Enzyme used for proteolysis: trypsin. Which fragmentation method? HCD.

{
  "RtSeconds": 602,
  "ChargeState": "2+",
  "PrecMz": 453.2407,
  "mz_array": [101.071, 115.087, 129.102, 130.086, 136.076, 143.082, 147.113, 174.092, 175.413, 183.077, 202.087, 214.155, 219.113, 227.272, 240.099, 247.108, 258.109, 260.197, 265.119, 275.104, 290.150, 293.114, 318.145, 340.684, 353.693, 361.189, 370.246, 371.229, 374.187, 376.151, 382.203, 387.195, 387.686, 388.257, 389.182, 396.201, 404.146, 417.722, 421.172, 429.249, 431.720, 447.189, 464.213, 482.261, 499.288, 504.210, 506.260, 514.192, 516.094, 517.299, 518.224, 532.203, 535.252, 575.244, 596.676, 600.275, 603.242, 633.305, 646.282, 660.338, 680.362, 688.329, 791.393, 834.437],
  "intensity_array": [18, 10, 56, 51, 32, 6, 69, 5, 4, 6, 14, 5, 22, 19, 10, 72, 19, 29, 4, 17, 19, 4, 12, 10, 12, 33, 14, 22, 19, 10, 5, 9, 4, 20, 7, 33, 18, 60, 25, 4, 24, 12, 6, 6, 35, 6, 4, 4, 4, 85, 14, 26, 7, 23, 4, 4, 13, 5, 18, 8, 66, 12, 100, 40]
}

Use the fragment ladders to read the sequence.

The precursor appears at m/z 453.2407 with charge 2+; its neutral mass is 904.467 Da.

Start at 19.018 (water plus a proton) and follow the y series from the C-terminus:
y1 147.113: +128.095 = K
y2 260.197: +113.084 = L/I
y3 388.257: +128.060 = Q
y4 517.299: +129.042 = E
y5 680.362: +163.063 = Y
y7 834.437: +154.075 = possibly G + P
MH+ exceeds the last y ion by 71.04, corresponding to A

b series, read from the N-terminus, beginning at a proton (1.007):
b2 143.082: +142.075 = a gap consistent with A + A
b4 389.182: +246.100 = possibly M(+15.99) + V
b5 518.224: +129.042 = E
b6 646.282: +128.058 = Q
Gap from the last b ion to MH+ - H2O: 241.18 = possibly K + L/I

Joining the ladders at b 143.082 and y 834.437: 71.04 = A
Joining the ladders at b 143.082 and y 680.362: 83.04 = T(-18.01)

Peptide matched to the spectrum: AAT(-h2o)YEQIK, computed mass 904.465 Da. Note that the steps do not separate L from I.

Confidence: 0.90
Peak identities:
  101.071 imm Q
  115.087 a2
  129.102 y1-H2O
  130.086 y1-NH3
  136.076 imm Y
  143.082 b2
  147.113 y1
  219.113 internal T(-h2o)Y-CO
  240.099 internal EQ-H2O
  247.108 internal T(-h2o)Y
  258.109 internal EQ
  260.197 y2
  265.119 internal YE-CO
  275.104 internal YE-H2O
  293.114 internal YE
  318.145 internal AT(-h2o)Y
  340.684 y5++
  361.189 a4
  370.246 y3-H2O
  371.229 y3-NH3
  376.151 internal T(-h2o)YE
  382.203 y6++
  388.257 y3
  389.182 b4
  417.722 y7++
  421.172 internal YEQ
  447.189 internal AT(-h2o)YE
  499.288 y4-H2O
  504.210 internal T(-h2o)YEQ
  517.299 y4
  518.224 b5
  646.282 b6
  680.362 y5
  834.437 y7